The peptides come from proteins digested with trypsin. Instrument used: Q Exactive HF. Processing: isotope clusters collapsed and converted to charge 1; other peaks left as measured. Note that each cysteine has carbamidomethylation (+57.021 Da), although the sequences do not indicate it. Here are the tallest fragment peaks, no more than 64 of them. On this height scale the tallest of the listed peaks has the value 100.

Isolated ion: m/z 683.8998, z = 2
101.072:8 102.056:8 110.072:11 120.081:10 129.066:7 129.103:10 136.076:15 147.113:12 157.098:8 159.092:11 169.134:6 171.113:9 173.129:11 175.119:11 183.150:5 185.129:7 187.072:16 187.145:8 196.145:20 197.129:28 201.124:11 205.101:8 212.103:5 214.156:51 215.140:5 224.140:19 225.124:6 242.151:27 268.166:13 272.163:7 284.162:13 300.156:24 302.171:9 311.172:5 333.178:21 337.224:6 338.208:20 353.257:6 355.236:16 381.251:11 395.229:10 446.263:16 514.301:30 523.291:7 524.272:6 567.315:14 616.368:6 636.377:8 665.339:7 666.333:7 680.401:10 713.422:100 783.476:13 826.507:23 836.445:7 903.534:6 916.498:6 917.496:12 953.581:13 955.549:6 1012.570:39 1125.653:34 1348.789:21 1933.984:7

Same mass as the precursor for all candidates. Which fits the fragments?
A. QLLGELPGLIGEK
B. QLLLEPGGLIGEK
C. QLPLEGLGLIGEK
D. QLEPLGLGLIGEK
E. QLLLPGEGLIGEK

Best fit: A
Ion matches (b and y): 11 for A, 8 for B, 6 for C, 6 for D and 8 for E.

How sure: high
Identified fragments: a1 at 101.072, imm E at 102.056, y1-H2O at 129.103, y1 at 147.113, internal LG at 171.113, internal GE at 187.072, a2 at 214.156, b2-H2O at 224.140, b2-NH3 at 225.124, b2 at 242.151, internal LPG at 268.166, internal LGE at 300.156, y3 at 333.178, b3-H2O at 337.224, b3-NH3 at 338.208, b3 at 355.236, internal LPGL at 381.251, b4-NH3 at 395.229, y4 at 446.263, b5-H2O at 523.291, b5-NH3 at 524.272, internal PGLIGE at 567.315, y6 at 616.368, b6-H2O at 636.377, y7 at 713.422, y8 at 826.507, b9-H2O at 903.534, y9 at 955.549, y10 at 1012.570, y11 at 1125.653